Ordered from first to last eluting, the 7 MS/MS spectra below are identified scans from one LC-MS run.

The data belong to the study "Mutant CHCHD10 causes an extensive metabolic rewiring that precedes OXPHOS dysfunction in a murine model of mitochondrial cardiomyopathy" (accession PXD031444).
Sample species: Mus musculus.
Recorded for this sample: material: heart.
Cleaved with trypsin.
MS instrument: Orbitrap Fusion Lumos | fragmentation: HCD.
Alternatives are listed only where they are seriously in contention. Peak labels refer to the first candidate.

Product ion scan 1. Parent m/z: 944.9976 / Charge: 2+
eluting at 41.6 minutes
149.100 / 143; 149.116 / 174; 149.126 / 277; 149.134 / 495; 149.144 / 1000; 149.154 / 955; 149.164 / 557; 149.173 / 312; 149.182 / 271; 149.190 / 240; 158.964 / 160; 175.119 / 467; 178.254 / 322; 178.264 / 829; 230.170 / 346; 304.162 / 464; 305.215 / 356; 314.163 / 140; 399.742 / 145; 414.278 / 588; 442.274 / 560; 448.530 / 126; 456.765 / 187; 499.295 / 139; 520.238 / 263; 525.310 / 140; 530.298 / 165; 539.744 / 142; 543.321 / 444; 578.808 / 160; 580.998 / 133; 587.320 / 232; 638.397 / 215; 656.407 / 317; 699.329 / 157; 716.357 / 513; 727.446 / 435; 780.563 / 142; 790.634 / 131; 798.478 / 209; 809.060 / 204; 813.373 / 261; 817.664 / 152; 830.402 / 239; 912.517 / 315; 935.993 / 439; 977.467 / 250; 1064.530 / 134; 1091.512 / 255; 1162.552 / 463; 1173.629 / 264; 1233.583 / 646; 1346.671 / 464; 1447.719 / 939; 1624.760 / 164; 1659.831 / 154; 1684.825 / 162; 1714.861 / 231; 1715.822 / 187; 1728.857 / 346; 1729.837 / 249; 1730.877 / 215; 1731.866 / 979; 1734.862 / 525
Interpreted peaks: 175.119: y1, 304.162: y2, 520.238: y4, 716.357: y6, 830.402: y7, 977.467: y8, 1091.512: y9, 1162.552: y10, 1233.583: y11, 1346.671: y12, 1447.719: y13, 442.274: b1, 543.321: b2, 656.407: b3, 727.446: b4, 798.478: b5, 912.517: b6, 530.298: b7++, 1173.629: b8, 587.320: b8++, 1714.861: b13, 699.329: y6-NH3, 813.373: y7-NH3, 525.310: b2-H2O, 638.397: b3-H2O, 578.808: b8-NH3++, 414.278: a1, 935.993: precursor-H2O++, 305.215: intact tag
Rank 1: (tmtpro)-HTLAANFNPVSEER (secure, 99%)
Modifications: a TMTpro tag on the N-terminus | Calculated mass: 1887.9764 Da | Precursor mass error: +2.3 ppm | Intensity explained: 49% | Cleavages seen: 11 of 13 | Source protein: Cation-dependent mannose-6-phosphate receptor (M6pr, P24668)

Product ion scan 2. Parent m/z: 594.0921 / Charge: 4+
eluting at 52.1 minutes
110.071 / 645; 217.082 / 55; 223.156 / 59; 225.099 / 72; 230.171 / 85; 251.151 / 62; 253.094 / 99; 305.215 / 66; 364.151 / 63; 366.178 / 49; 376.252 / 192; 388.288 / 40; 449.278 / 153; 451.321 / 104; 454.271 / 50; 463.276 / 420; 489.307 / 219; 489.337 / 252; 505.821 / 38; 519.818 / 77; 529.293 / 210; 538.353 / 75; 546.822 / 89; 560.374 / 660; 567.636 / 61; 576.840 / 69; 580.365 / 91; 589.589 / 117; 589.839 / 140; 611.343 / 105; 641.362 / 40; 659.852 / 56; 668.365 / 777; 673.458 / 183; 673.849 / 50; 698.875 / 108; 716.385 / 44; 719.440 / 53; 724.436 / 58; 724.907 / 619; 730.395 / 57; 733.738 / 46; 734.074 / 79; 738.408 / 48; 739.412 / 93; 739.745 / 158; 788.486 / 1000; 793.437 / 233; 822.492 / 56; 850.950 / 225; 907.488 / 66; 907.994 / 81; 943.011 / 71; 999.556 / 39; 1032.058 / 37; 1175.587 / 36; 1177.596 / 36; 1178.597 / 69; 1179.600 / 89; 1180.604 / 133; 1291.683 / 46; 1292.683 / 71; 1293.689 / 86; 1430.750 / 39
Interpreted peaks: 451.321: y1, 580.365: y2, 489.307: y5++, 546.822: y6++, 611.343: y7++, 668.365: y8++, 724.907: y9++, 793.437: y10++, 529.293: y10+++, 850.950: y11++, 567.636: y11+++, 907.488: y12++, 943.011: y13++, 999.556: y14++, 376.252: b1, 489.337: b2, 560.374: b3, 673.458: b4, 788.486: b5, 463.276: b6++, 519.818: b7++, 576.840: b8++, 641.362: b9++, 698.875: b10++, 719.440: y3-NH3, 659.852: y8-NH3++, 454.271: b6-H2O++, 589.589: precursor-H2O++++, 589.839: precursor-NH3++++, 223.156: int(HL-CO), 225.099: int(DH-CO), 251.151: int(HL), 253.094: int(DH), 366.178: int(IDH), 110.071: immonium H, 305.215: intact tag, 907.994: y12++ isotope
Rank 1: (tmtpro)-ALAIDHLNEDQLREK(tmtpro) (secure, 99%)
Modifications: a TMTpro tag on the N-terminus and a TMTpro tag on K15 | Calculated mass: 2372.3309 Da | Precursor mass error: +3.5 ppm | Intensity explained: 80% | Cleavages seen: 12 of 14 | Source protein: Troponin T, cardiac muscle (Tnnt2, P50752)

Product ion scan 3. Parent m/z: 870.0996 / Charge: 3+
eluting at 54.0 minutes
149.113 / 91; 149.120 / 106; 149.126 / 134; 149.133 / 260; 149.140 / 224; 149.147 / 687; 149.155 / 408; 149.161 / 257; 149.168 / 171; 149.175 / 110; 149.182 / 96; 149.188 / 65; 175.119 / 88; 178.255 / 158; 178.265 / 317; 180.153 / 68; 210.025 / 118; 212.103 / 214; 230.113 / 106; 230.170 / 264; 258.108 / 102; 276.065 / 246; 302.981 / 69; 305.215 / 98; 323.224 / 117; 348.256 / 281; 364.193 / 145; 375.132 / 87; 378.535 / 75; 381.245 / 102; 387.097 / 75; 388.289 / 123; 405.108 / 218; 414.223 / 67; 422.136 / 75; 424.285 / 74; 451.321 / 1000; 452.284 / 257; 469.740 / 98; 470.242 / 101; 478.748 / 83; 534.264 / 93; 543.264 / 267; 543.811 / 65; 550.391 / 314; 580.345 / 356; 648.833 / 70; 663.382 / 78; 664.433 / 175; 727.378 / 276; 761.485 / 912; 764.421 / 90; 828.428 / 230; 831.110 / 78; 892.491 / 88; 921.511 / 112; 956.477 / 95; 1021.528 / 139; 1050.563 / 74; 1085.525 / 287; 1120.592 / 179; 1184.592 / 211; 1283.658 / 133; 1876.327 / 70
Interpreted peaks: 451.321: y1, 550.391: y2, 664.433: y3, 761.485: y4, 381.245: y4++, 921.511: y5, 1050.563: y6, 452.284: b1, 580.345: b2, 727.378: b3, 828.428: b4, 956.477: b5, 1085.525: b6, 1184.592: b7, 1283.658: b8, 663.382: b3-CH4SO, 892.491: b5-CH4SO, 1021.528: b6-CH4SO, 1120.592: b7-CH4SO, 424.285: a1, 375.132: int(VC(cam)D), 387.097: int(C(cam)DE-H2O), 405.108: int(C(cam)DE), 305.215: intact tag
Rank 1: (tmtpro)-FQM(ox)TQEVVC(cam)DEC(cam)PNVK(tmtpro) (secure, 99%)
Modifications: a TMTpro tag on the N-terminus, oxidation on M3, carbamidomethylation on C9, carbamidomethylation on C12 and a TMTpro tag on K16 | Calculated mass: 2607.2628 Da | Precursor mass error: +5.4 ppm | Intensity explained: 47% | Cleavages seen: 14 of 15 | Source protein: DnaJ homolog subfamily B member 11 (Dnajb11, Q99KV1)

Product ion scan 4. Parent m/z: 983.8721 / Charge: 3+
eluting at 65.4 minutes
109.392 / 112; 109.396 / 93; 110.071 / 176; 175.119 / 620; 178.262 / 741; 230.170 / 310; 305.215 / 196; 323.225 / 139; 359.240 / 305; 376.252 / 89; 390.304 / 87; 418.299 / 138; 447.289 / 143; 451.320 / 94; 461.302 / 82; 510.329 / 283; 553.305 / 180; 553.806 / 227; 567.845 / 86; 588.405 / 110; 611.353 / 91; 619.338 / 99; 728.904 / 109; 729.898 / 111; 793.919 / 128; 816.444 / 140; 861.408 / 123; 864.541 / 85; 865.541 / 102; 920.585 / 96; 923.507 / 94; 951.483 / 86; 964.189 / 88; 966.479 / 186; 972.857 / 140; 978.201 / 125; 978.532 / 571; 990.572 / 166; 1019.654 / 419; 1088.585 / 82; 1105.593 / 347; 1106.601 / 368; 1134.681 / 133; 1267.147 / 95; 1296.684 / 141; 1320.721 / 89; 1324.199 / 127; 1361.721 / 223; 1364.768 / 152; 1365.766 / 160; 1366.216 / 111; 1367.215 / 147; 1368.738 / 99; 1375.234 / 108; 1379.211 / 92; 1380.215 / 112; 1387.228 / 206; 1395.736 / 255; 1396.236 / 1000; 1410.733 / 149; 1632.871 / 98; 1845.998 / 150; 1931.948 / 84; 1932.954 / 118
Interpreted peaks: 175.119: y1, 359.240: y3, 920.585: y5, 1019.654: y6, 510.329: y6++, 1134.681: y7, 567.845: y7++, 1364.768: y9, 418.299: b1, 588.405: b3, 990.572: b6, 1105.593: b7, 553.305: b7++, 728.904: b10++, 390.304: a1, 978.201: precursor-NH3+++, 110.071: immonium H, 305.215: intact tag, 553.806: b7++ isotope, 1106.601: b7 isotope, 1365.766: y9 isotope
Rank 1: (tmtpro)-LGLMRDDTLHETEDVK(tmtpro)EAIR (secure, 99%)
Modifications: a TMTpro tag on the N-terminus and a TMTpro tag on K16 | Calculated mass: 2948.5887 Da | Precursor mass error: +2.0 ppm | Intensity explained: 38% | Cleavages seen: 11 of 19 | Source protein: Cytochrome b-c1 complex subunit 7 (Uqcrb, Q9D855)

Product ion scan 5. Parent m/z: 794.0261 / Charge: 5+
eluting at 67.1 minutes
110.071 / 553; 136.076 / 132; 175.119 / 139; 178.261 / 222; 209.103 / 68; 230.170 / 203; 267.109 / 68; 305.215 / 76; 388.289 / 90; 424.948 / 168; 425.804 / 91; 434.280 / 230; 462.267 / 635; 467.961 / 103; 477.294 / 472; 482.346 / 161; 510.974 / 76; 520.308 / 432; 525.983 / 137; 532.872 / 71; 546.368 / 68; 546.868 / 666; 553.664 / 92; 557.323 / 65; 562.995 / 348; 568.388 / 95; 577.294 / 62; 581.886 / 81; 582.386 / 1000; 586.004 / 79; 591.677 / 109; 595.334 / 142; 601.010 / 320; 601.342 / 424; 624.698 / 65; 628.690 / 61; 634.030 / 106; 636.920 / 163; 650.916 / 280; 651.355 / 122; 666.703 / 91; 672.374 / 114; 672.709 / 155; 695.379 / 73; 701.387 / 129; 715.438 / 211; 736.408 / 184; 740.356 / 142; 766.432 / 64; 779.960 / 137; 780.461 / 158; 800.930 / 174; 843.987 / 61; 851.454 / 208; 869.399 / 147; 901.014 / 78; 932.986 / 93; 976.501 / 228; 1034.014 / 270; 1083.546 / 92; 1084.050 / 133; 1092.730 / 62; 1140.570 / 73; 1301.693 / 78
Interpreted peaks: 175.119: y1, 462.267: y4, 577.294: y5, 740.356: y6, 869.399: y7, 1301.693: y8, 651.355: y8++, 736.408: y10++, 800.930: y11++, 851.454: y12++, 932.986: y13++, 976.501: y14++, 1034.014: y15++, 1083.546: y16++, 1140.570: y17++, 425.804: b2++, 482.346: b3++, 1092.730: b4, 546.868: b4++, 582.386: b5++, 650.916: b6++, 434.280: b6+++, 715.438: b7++, 477.294: b7+++, 779.960: b8++, 520.308: b8+++, 843.987: b9++, 562.995: b9+++, 901.014: b10++, 601.010: b10+++, 634.030: b11+++, 672.374: b12+++, 701.387: b13+++, 209.103: int(AH), 267.109: int(HE), 110.071: immonium H, 136.076: immonium Y, 305.215: intact tag, 601.342: b10+++ isotope, 672.709: b12+++ isotope, 780.461: b8++ isotope, 1084.050: y16++ isotope
Rank 1: (tmtpro)-K(tmtpro)LLEAHEEQNVDSYTEAVK(tmtpro)EYDSISR (secure, 99%)
Modifications: a TMTpro tag on the N-terminus, a TMTpro tag on K1 and a TMTpro tag on K19 | Calculated mass: 3965.0840 Da | Precursor mass error: +2.6 ppm | Intensity explained: 80% | Cleavages seen: 21 of 25 | Source protein: Alpha-soluble NSF attachment protein (Napa, Q9DB05)

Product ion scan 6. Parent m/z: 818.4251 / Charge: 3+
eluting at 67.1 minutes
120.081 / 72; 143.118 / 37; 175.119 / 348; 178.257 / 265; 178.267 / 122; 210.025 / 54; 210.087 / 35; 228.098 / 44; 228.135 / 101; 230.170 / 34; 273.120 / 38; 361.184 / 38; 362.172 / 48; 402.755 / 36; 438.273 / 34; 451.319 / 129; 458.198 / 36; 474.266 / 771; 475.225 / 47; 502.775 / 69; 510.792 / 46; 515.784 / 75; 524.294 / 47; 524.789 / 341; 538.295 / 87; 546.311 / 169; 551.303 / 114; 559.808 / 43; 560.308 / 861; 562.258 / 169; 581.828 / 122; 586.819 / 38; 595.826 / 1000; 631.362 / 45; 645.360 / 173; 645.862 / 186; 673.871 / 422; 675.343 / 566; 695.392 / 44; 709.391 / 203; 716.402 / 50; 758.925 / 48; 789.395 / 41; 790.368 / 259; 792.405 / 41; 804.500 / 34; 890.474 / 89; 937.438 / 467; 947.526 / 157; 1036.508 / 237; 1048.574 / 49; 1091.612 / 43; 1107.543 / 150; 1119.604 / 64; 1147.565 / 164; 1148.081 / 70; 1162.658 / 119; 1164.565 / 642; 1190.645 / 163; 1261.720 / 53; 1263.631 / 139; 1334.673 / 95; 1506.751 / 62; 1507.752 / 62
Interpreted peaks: 175.119: y1, 361.184: y3, 475.225: y4, 562.258: y5, 675.343: y6, 790.368: y7, 937.438: y8, 1036.508: y9, 1107.543: y10, 1164.565: y11, 1263.631: y12, 1334.673: y13, 1506.751: y15, 947.526: b7, 474.266: b7++, 1048.574: b8, 524.789: b8++, 1119.604: b9, 560.308: b9++, 1190.645: b10, 595.826: b10++, 645.360: b11++, 673.871: b12++, 709.391: b13++, 758.925: b14++, 273.120: y2-NH3, 458.198: y4-NH3, 716.402: b5-NH3, 515.784: b8-H2O++, 551.303: b9-H2O++, 586.819: b10-H2O++, 1091.612: a9, 1162.658: a10, 228.135: int(AVG), 362.172: int(VFD), 120.081: immonium F, 645.862: b11++ isotope, 1507.752: y15 isotope
Rank 1: (tmtpro)-RGTGGVDTAAVGAVFDISNADR (probable, 90%)
Modifications: a TMTpro tag on the N-terminus | Calculated mass: 2452.2631 Da | Precursor mass error: -3.9 ppm | Intensity explained: 81% | Cleavages seen: 14 of 21 | Source protein: Creatine kinase M-type (Ckm, P07310)

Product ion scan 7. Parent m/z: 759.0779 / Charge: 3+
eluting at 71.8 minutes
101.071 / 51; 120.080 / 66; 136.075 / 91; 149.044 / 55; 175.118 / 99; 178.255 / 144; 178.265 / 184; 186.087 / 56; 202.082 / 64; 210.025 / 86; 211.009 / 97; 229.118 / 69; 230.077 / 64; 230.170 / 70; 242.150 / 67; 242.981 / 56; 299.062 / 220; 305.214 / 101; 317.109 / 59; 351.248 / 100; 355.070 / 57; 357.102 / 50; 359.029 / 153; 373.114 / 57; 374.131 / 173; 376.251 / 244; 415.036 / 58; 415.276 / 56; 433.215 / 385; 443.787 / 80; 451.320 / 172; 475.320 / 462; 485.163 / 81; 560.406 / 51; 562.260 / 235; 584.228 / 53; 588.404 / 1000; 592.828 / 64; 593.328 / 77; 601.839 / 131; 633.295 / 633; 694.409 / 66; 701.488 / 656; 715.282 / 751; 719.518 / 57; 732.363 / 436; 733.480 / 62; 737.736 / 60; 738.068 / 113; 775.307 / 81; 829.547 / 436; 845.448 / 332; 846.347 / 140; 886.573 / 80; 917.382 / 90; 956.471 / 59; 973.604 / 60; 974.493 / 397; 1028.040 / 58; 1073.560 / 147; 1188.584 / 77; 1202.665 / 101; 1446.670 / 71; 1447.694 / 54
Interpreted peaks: 175.118: y1, 433.215: y4, 562.260: y5, 633.295: y6, 732.363: y7, 845.448: y8, 974.493: y9, 1073.560: y10, 1188.584: y11, 1446.670: y14, 376.251: b1, 475.320: b2, 588.404: b3, 701.488: b4, 829.547: b5, 886.573: b6, 973.604: b7, 1202.665: b9, 956.471: y9-H2O, 560.406: a3, 186.087: int(QG), 202.082: int(SN), 229.118: int(VE), 230.077: int(ND), 242.150: int(LQ), 317.109: int(SND), 374.131: int(GSND), 101.071: immonium Q, 305.214: intact tag
Rank 1: (tmtpro)-AVLLQGSNDVELVAEGNSR (secure, 99%)
Modifications: a TMTpro tag on the N-terminus | Calculated mass: 2274.2140 Da | Precursor mass error: -0.9 ppm | Intensity explained: 64% | Cleavages seen: 16 of 18 | Source protein: Collagen alpha-2(I) chain (Col1a2, Q01149)